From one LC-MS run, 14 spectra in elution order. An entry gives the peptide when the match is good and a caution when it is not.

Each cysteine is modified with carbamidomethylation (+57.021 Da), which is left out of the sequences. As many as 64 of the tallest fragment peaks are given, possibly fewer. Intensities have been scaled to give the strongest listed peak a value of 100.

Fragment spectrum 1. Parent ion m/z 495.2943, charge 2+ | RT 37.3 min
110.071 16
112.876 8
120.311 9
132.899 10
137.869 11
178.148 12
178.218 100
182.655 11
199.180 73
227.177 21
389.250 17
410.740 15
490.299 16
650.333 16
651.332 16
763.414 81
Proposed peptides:
* IILCTK(gg)K - 65%
* IILCTKK(gg) - 30%
These differ only in where the modification sits.
Assignments for the leading candidate: 389.250: y2, 490.299: y3, 650.333: y4, 763.414: y5, 227.177: b2, 199.180: a2

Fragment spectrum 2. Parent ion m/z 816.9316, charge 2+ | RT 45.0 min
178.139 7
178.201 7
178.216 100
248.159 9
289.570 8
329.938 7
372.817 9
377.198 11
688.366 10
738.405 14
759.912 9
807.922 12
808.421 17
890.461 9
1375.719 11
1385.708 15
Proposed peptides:
* GTVGSILDRK(gg)DETK - 90%
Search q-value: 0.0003
Assignments: 248.159: y2, 377.198: y3, 890.461: y6, 1375.719: y11, 688.366: y11++, 1385.708: b12, 807.922: parent-H2O++, 808.421: parent-NH3++

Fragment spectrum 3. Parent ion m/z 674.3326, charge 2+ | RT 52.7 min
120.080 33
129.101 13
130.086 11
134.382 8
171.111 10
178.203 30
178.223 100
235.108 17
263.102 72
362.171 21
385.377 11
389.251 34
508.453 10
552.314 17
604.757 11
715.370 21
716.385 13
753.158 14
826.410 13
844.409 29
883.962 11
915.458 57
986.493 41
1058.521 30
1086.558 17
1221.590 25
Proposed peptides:
* FDVAAEYYK(gg)K - 98%
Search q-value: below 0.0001
Assignments: 389.251: y2, 552.314: y3, 915.458: y6, 986.493: y7, 263.102: b2, 362.171: b3, 129.101: y1-H2O, 130.086: y1-NH3, 826.410: y5-H2O, 235.108: a2, 171.111: VA internal, 120.080: F immonium

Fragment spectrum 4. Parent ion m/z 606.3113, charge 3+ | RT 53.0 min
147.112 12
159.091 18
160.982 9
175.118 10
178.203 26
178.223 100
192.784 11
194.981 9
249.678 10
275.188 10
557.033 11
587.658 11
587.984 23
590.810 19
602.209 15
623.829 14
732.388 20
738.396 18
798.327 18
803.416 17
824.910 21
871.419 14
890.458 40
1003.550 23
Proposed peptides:
* EKNQWQLSADDLK(gg)K - 85%
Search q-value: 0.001
Assignments: 147.112: y1, 732.388: y5, 803.416: y6, 890.458: y7, 1003.550: y8, 159.091: W immonium

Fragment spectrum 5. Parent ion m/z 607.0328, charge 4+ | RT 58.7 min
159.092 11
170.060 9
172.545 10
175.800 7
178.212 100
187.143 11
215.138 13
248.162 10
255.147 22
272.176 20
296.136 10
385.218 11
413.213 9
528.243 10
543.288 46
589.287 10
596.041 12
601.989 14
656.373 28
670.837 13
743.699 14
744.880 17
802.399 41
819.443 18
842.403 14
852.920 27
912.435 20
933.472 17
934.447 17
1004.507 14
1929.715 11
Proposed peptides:
* WLTK(gg)CADDSETANYISAHTK - 90%
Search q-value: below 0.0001
Assignments: 248.162: y2, 385.218: y3, 543.288: y5, 656.373: y6, 819.443: y7, 933.472: y8, 1004.507: y9, 802.399: y7-NH3, 272.176: a2, 296.136: SAH internal, 159.092: W immonium

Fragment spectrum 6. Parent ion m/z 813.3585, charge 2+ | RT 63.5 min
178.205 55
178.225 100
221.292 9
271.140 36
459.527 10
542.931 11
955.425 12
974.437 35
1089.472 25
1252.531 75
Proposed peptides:
* MK(gg)YDFSCELYR - 90%
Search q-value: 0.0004
Assignments: 974.437: y7, 1089.472: y8, 1252.531: y9

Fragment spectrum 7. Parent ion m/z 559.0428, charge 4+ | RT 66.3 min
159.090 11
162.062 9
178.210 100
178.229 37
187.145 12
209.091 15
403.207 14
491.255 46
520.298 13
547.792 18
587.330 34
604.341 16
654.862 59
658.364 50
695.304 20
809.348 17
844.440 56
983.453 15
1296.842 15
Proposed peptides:
* QPDK(gg)ENVTLLHWAAINNR - 90%
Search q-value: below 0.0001
Assignments: 403.207: y3, 587.330: y5, 658.364: y6, 844.440: y7, 491.255: y8++, 547.792: y9++, 604.341: y10++, 654.862: y11++, 209.091: b2-NH3, 695.304: b5-NH3, 809.348: b6-NH3, 159.090: W immonium

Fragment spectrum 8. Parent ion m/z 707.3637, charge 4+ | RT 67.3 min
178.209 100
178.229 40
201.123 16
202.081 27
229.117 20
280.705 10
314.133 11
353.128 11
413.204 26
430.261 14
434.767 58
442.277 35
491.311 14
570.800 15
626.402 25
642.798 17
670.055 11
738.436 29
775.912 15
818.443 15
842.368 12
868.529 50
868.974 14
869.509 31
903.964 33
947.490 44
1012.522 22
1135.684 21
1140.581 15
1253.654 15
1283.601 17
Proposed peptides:
* SNPSEVVEFTTCPDKPGIPVK(gg)PSVK - 80%
* SNPSEVVEFTTCPDKPGIPVKPSVK(gg) - 10%
These differ only in where the modification sits.
Assignments for the leading candidate: 430.261: y4, 868.529: y7, 434.767: y7++, 491.311: y8++, 1135.684: y10, 738.436: y13++, 818.443: y14++, 868.974: y15++, 202.081: b2, 314.133: PSE internal, 413.204: PSEV internal

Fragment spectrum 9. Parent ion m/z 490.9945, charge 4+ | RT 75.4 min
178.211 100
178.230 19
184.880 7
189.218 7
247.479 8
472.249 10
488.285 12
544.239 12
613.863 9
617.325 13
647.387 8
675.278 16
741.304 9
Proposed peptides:
* EREEMWQK(gg)IEELAR - 90%
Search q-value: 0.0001
Assignments: 488.285: y4, 617.325: y5, 544.239: b4, 675.278: b5

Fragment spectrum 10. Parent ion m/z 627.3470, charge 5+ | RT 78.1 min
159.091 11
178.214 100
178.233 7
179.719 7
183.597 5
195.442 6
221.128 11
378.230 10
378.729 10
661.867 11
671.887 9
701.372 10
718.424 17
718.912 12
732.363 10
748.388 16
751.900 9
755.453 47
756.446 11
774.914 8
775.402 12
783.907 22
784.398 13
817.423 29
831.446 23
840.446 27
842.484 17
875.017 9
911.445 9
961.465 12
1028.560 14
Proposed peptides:
* EDPPRPTPRPPPSAALLAGALWSPGLAK(gg)R - 60%
Assignments: 755.453: y6, 378.230: y6++, 842.484: y7, 1028.560: y8, 748.388: b14++, 783.907: b15++, 840.446: b16++, 661.867: y12-H2O++, 718.912: y13-NH3++, 831.446: b16-H2O++, 159.091: W immonium

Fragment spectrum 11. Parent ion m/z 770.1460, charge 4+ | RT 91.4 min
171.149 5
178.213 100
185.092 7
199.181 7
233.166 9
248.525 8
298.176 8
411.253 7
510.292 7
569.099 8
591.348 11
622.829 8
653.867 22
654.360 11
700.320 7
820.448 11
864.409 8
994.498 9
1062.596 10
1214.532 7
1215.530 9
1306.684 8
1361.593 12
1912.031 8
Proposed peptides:
* SPIIFIGTGEHIDDFEPFK(gg)TQPFISK - 90%
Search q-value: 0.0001
Assignments: 591.348: y5, 820.448: y7, 1062.596: y8, 653.867: y10++, 185.092: b2, 298.176: b3, 411.253: b4

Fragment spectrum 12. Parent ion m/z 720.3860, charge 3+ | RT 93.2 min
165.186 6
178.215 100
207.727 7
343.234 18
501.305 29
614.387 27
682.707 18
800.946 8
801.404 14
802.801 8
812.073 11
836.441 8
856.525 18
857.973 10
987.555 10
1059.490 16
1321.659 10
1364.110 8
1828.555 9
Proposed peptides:
* (pyro)-QAYVDKLEELMK(gg)IGTPVK - 90%
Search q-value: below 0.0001
Assignments: 343.234: y3, 501.305: y5, 614.387: y6, 856.525: y7, 987.555: y8, 857.973: y14++, 801.404: b7, 1059.490: b9

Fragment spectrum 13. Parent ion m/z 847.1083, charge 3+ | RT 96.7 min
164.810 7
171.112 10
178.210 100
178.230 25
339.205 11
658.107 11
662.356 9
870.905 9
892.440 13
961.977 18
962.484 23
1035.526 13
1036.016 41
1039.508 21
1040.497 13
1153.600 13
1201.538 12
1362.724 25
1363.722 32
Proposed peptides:
* GLLSVFPADYNPLLFTEK(gg)ESGK - 85%
* GLLSVFPADYNPLLFTEKESGK(gg) - 5%
These differ only in where the modification sits.
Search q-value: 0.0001
Assignments for the leading candidate: 662.356: y5, 892.440: y7, 1039.508: y8, 1362.724: y11, 961.977: y16++, 1035.526: y17++, 171.112: b2, 962.484: y16++ M+1, 1363.722: y11 M+1

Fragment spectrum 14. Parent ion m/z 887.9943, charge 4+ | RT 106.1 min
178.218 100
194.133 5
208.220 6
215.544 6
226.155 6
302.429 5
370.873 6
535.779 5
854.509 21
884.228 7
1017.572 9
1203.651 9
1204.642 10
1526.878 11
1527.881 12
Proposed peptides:
* M(ox)TDLTSSIPKPLLPVGNK(gg)PLIWYPLNLLER - 35%
* M(ox)TDLTSSIPK(gg)PLLPVGNKPLIWYPLNLLER - 25%
These differ only in where the modification sits.
Assignments for the leading candidate: 854.509: y7, 1017.572: y8, 1203.651: y9, 1526.878: y12, 1527.881: y26-H2O++

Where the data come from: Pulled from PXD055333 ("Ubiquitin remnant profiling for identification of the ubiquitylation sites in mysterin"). The sample was sourced from Homo sapiens. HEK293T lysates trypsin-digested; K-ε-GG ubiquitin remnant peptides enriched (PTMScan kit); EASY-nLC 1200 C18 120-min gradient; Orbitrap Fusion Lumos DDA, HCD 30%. Experimental condition: strain: HEK293T; material: cells; genotype: mysterin RING finger mutant (H4014N) overexpression; extract: K-ε-GG ubiquitin remnant peptide enrichment. Proteins were subjected to digestion with trypsin. The fragmentation method was HCD, and the measurements were made on Orbitrap Fusion Lumos.